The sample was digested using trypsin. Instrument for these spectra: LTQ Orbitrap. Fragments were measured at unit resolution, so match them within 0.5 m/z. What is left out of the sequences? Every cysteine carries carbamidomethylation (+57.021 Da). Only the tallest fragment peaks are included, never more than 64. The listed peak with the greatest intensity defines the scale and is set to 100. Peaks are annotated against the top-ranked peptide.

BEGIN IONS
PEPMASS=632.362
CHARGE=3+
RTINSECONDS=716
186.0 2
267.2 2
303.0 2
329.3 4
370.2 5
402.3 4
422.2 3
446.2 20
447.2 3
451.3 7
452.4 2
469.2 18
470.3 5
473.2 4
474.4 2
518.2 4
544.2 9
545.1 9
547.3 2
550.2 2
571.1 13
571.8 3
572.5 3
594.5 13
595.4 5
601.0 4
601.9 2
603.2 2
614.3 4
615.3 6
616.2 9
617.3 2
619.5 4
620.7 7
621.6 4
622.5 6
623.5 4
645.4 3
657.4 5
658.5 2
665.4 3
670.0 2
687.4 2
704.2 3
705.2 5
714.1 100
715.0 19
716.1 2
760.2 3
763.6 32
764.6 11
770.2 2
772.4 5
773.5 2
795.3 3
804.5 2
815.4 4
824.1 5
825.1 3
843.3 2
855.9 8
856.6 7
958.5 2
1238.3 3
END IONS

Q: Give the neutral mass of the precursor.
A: Computed: 1894.064 Da. Method: (m/z − 1.00728) × 3.

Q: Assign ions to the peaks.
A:
402.3  y3+ +VKR
473.2  y4+ +A
657.4  y6+ +LA
329.3  y6++
772.4  y7+ +D
422.2  y8++ +A
958.5  y9+ +D
616.2  y12++ +SGQ
714.1  y14++ +PV
763.6  y15++ +V
855.9  y17++ +GK
571.1  y17+++
594.5  y18+++ +A
370.2  b4+
451.3  b5-H2O+
469.2  b5+ or b10++
544.2  y5+ or y10++
452.4  b5-H2O+ 13C
474.4  y4+ 13C
658.5  y6+ 13C
773.5  y7+ 13C

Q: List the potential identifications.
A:
  LAGKVPVSGQDADLAAVKR (secure, 99%)

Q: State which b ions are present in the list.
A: b4.

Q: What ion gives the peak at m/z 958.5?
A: What appears at m/z 958.5 is y9+, namely the last 9 residues (DADLAAVKR), charge 1+.